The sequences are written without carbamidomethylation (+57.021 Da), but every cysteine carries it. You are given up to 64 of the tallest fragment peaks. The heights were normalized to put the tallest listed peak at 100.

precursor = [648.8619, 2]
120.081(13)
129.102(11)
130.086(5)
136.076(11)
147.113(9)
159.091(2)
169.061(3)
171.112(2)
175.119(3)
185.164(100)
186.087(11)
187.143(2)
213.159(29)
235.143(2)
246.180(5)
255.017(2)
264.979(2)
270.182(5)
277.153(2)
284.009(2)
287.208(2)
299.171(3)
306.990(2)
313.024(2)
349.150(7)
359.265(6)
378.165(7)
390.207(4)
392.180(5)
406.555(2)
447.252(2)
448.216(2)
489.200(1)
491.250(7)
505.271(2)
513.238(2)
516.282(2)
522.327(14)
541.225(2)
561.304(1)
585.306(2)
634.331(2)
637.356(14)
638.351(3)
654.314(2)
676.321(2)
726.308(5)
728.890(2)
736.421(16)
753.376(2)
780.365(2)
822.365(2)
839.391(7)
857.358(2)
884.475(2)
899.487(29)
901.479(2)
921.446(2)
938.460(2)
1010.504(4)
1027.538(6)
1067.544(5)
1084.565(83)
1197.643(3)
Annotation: 147.113 y1 | 246.180 y2 | 359.265 y3 | 522.327 y4 | 637.356 y5 | 736.421 y6 | 899.487 y7 | 1027.538 y8 | 1084.565 y9 | 1197.643 y10 | 213.159 b2 | 270.182 b3 | 561.304 b5 | 938.460 b8 | 129.102 y1-18 | 130.086 y1-17 | 505.271 y8-18^2 | 1067.544 y9-17 | 185.164 a2 | 171.112 int(IG) | 186.087 int(GQ) | 277.153 int(YL) | 299.171 int(IGQ) | 349.150 int(GQY) | 378.165 int(YVD) | 392.180 int(DYL) | 448.216 int(GQYV) | 491.250 int(VDYL) | 541.225 int(YVDY) | 136.076 immonium Y
Top hit: VIGQYVDYLVK (very strong, 99%)
Molecular formula: C62H97N13O17
Bond coverage: 10 of 10
Protein: N-acetylneuraminate lyase (NPL, Q9BXD5)
Precursor neutral mass: 1295.709 Da

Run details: In terms of species, the sample is from Homo sapiens. The spectra were recorded with HCD fragmentation.